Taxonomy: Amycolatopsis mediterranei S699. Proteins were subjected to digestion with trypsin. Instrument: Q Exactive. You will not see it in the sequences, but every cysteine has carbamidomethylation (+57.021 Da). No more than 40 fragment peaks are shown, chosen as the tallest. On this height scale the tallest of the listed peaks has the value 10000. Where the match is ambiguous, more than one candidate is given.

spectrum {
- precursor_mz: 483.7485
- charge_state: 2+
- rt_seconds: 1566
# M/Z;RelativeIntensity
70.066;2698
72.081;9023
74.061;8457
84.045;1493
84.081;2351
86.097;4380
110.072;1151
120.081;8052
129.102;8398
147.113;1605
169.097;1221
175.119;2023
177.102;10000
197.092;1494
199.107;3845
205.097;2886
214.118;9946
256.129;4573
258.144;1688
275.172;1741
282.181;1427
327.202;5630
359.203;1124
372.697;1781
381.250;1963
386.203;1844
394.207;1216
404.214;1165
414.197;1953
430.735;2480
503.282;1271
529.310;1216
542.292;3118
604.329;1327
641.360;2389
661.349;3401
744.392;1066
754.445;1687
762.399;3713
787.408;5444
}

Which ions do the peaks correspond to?
72.081: immonium V; 74.061: immonium T; 84.045: immonium E-18; 84.081: immonium K-17; 120.081: immonium F; 129.102: y1-18; 147.113: y1; 177.102: a2; 205.097: b2; 258.144: y2-17; 275.172: y2; 372.697: y7-18^2; 386.203: y3-18; 404.214: y3; 503.282: y4; 604.329: y5; 661.349: y6; 744.392: y7-18; 762.399: y7

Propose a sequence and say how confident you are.
* GFTGTVEQK: 0.99

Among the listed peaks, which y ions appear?
y1, y2, y3, y4, y5, y6 and y7.

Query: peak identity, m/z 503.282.
The peak at m/z 503.282 comes from y4, that is, the last 4 residues (VEQK), charge 1+.

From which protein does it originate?
non-specific serine/threonine protein kinase (RAM_00255, A0A9R0U4W2), residues 379 to 387.